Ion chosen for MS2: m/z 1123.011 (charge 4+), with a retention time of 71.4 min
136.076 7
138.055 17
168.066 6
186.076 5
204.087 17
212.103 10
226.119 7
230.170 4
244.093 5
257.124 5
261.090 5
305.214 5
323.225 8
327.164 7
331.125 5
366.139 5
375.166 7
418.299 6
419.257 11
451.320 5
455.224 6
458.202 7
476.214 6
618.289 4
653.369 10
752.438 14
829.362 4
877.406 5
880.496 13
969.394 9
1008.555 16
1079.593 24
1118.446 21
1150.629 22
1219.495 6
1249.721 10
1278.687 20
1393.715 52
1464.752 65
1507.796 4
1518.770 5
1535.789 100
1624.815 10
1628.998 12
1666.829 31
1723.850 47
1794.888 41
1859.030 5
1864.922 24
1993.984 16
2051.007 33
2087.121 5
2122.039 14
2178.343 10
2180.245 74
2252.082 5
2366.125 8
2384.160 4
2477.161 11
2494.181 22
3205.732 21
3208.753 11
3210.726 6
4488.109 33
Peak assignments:
* 1118.45 = y9
* 1219.50 = y10
* 419.26 = b1
* 653.37 = b3
* 752.44 = b4
* 880.50 = b5
* 1008.56 = b6
* 1079.59 = b7
* 1150.63 = b8
* 1278.69 = b9
* 1393.72 = b10
* 1464.75 = b11
* 1535.79 = b12
* 1666.83 = b13
* 1723.85 = b14
* 1794.89 = b15
* 1993.98 = b17
* 2051.01 = b18
* 2122.04 = b19
* 261.09 = y2-18
* 1518.77 = b12-17
* 2477.16 = b22-18
* 1507.80 = a12
* 212.10 = int PN
* 226.12 = int QP
* 244.09 = int QN[+0.9840]
* 257.12 = int QQ
* 327.16 = int PQT
* 331.13 = int SNE
* 375.17 = int PNY
* 455.22 = int QPQT
* 476.21 = int TPNY
* 618.29 = int PQTQY
* 136.08 = immonium Y
* 305.21 = cleaved tag
Candidate peptides:
- [+304.2071]-NPHVQQAAQN[+0.9840]AAMGAAQGAMNQPQTQYSATPNYTYSNEM - 0.98
Modifications: a TMTpro tag on the N-terminus and deamidation on N10; Chemical formula: C182[13C]7H287N53[15N]2O66S3; Calculated mass: 4488.0130 Da; Backbone bonds with an ion: 19 of 38; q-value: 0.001; Neutral mass: 4488.015 Da

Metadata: Organism(s): Rattus norvegicus. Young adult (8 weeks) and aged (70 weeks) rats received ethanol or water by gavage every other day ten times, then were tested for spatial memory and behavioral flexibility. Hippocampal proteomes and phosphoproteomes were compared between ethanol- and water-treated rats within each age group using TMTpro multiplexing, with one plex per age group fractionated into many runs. Protein cleavage by trypsin. MS instrument: Q Exactive HF.